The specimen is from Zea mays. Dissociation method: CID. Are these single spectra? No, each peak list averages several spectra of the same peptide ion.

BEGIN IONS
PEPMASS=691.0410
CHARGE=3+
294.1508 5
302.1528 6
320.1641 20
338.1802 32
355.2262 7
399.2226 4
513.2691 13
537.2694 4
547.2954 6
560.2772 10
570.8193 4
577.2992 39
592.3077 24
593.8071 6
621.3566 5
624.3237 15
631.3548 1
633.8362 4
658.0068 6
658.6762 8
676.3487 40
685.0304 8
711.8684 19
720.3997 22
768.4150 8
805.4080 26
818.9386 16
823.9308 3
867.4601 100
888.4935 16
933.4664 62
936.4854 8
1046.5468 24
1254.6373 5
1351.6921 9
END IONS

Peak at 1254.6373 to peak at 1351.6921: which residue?
Peak-to-peak difference 97.0548; matches proline (P), residue mass 97.0528.

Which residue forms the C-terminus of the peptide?
Arginine, R.

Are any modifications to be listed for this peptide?
No reportable modification.

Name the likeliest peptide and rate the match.
1. VTHPTLAPAHLQDLPGFTR | almost certain

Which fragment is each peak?
867.46 -> y16^2; 933.47 -> y8; 676.35 -> y12^2; 577.30 -> y5; 338.18 -> b3; 805.41 -> y7; 592.31 -> y10^2; 1046.55 -> y9; 720.40 -> b7; 320.16 -> b3-H2O; 711.87 -> y13^2; 818.94 -> y15^2; 888.49 -> b9; 624.32 -> y17^3; 513.27 -> b10^2; 560.28 -> y5-NH3; 1351.69 -> y12; 685.03 -> precursor-H2O^3; 768.42 -> y14^2; 547.30 -> internal PAHLQ; 658.01 -> y18^3; 1254.64 -> y11; 633.84 -> b12^2; 631.35 -> b6-H2O